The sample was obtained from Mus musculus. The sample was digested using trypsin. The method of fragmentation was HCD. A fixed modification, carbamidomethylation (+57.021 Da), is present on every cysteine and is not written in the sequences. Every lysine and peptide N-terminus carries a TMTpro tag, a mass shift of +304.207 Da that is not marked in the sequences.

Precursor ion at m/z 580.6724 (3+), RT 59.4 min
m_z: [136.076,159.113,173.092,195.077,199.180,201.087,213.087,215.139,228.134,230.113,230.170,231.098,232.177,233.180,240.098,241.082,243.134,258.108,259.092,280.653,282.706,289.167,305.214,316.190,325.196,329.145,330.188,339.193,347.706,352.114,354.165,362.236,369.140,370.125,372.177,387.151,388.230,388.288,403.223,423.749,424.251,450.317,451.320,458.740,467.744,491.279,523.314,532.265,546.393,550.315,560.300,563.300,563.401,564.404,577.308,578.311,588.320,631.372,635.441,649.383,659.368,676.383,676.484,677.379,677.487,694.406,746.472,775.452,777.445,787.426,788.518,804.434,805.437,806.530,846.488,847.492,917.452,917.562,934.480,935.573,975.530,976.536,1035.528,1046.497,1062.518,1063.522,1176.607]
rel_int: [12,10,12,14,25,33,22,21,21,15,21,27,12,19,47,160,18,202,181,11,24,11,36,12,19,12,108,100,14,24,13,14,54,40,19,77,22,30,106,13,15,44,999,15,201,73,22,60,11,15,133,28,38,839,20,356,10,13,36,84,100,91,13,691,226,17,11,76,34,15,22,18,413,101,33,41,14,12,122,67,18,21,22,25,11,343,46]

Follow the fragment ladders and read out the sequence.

The precursor m/z of 580.6724 at charge 3+ translates to a neutral mass of 1738.995 Da.

From a start of water plus a proton (19.018), the y ions read from the C-terminal end:
y1 451.320: +432.302 = K(+304.21)
y2 564.404: +113.084 = L/I
y3 677.487: +113.083 = L/I
y4 806.530: +129.043 = E
y5 935.573: +129.043 = E
From: last y ion; to: whole peptide (MH+); difference: 804.43 = a gap that this step does not resolve

The b ladder begins at 1.007 (a proton) and is read from the N-terminus:
b1 362.236: +361.229 = G with the terminal +304.21
b2 491.279: +129.043 = E
b3 578.311: +87.032 = S
b4 677.379: +99.068 = V
b5 805.437: +128.058 = Q
b6 934.480: +129.043 = E
b7 1063.522: +129.042 = E
b8 1176.607: +113.085 = L/I
Gap between the last b ion and the whole peptide (MH+, less water): 545.39 = a gap, perhaps K(+304.21) + L/I

The matching sequence is GESVQEELLK, which has a calculated mass of 1738.996 Da. Caveat: nothing in these steps tells L from I.

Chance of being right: 99%
Fragment ions:
451.320 y1
564.404 y2
677.379 b4
805.437 b5
578.311 b3
1063.522 b7
677.487 y3
258.108 int(QE)
259.092 int(EE)
241.082 int(EE-18)
560.300 b3-18
934.480 b6
806.530 y4
659.368 b4-18
649.383 a4
387.151 int(QEE)
491.279 b2
935.573 y5
369.140 int(QEE-18)
240.098 int(QE-18)
1176.607 b8
305.214 tag ion
777.445 a5
231.098 int(EE-28)
1046.497 b7-17
282.706 y2(2+)
523.314 y6-18(2+)
1035.528 a7
788.518 y4-18
228.134 int(VQ)
215.139 int(EL-28)
372.177 int(EEL)
243.134 int(EL)
550.315 a3
787.426 b5-18
230.113 int(QE-28)
917.452 b6-17
362.236 b1
354.165 int(EEL-18)
917.562 y5-18
546.393 y2-18